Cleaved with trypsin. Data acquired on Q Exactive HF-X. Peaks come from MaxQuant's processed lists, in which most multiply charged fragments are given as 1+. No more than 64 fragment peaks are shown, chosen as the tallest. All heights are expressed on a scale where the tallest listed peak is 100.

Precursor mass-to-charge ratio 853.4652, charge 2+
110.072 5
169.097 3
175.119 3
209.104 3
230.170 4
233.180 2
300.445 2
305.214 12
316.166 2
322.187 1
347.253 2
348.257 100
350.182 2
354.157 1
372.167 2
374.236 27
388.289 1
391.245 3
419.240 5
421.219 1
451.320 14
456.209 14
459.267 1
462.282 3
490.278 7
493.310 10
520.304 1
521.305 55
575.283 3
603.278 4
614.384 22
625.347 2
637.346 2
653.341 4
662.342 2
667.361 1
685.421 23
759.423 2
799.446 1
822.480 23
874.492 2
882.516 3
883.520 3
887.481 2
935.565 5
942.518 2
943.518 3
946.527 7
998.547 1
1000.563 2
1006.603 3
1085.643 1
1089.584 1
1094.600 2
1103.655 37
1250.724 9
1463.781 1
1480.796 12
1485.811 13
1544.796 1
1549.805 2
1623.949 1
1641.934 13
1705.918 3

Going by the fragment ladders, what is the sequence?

The uncharged mass of the precursor at m/z 853.4652 (2+) is 1704.916 Da.

y ladder, read from the C-terminal end, beginning with water plus a proton (19.018):
y1 451.320: +432.302 = K(+304.21)
y2 614.384: +163.064 = Y
y3 685.421: +71.037 = A
y4 822.480: +137.059 = H
y5 935.565: +113.085 = L/I
y6 1006.603: +71.038 = A
y7 1103.655: +97.052 = P
y8 1250.724: +147.069 = F
Taking the last y ion from MH+ leaves 455.20 = C(+47.98) with the terminal +304.21

b series from the N-terminal end, starting value H+ (1.007):
b1 456.209: +455.202 = C(+47.98) with the terminal +304.21
b2 603.278: +147.069 = F

The peptide assignment is (+304.21)-C(+47.98)FPAIHAYK(+304.21), for which the calculated mass is 1704.915 Da. Caveat: nothing in these steps tells L from I.

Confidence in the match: highly likely
Matched peaks:
- imm H, 110.07
- whole tag, 305.21
- internal-FPA, 316.17
- internal-AIH, 322.19
- internal-HAY, 372.17
- internal-PAIH, 419.24
- y(1), 451.32
- b(1), 456.21
- internal-PAIHA, 490.28
- a(2), 575.28
- b(2), 603.28
- y(2), 614.38
- internal-PAIHAY, 653.34
- y(3), 685.42
- y(4), 822.48
- y(5), 935.57
- y(6), 1006.60
- y(7), 1103.66
- y(8), 1250.72
- prec, 1705.92